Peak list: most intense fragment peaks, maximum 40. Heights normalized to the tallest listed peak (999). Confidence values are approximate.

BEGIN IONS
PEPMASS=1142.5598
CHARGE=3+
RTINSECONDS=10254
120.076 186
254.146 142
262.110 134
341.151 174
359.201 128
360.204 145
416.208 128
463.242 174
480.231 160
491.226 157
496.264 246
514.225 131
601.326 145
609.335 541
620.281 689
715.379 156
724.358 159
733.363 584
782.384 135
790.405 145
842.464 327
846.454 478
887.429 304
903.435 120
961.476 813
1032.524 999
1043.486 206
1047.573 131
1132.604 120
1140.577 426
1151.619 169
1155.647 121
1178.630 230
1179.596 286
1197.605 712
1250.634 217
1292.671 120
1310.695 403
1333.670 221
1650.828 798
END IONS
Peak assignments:
* 1032.524 = b8
* 961.476 = b7
* 1650.828 = y15
* 1197.605 = y11
* 620.281 = b4
* 733.363 = b5
* 609.335 = y5
* 846.454 = b6
* 1140.577 = y10
* 1310.695 = y12
* 887.429 = y7
* 1179.596 = b9
* 496.264 = y4
* 1333.670 = b11-H2O
* 1250.634 = b10
* 463.242 = a3
* 360.204 = b2
* 359.201 = y3
* 1292.671 = y12-H2O
Candidates:
#1 (itraq4)-SQMELLDAFATFNYPNEIGPGVYDIHSPR (0.99)
Monoisotopic mass: 3424.6520 Da
Explained intensity: 71%
Bond coverage: 16 of 28
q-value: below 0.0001
Protein: 5-methyltetrahydropteroyltriglutamate--homocysteine methyltransferase (metE, B5ELU7)
Taxon: Acidithiobacillus ferrooxidans
Measured neutral mass: 3424.658 Da
Stretches of unproven order: S1-Q2, M3-E4, T11-Y14, P15-E17, P20-V22, Y23-D24, S27-R29

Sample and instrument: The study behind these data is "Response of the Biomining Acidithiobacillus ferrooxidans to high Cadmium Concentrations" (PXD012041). The sample material stems from Acidithiobacillus ferrooxidans ATCC 53993. The sample: strain: ATCC 53993; material: cells; itraq mix: control (114), adapted to 100 mM CdSO4 (115), 60 min shock in 75 mM CdSO4 (116). The proteins underwent trypsin digestion. Measurements were performed with TripleTOF 5600 as the instrument.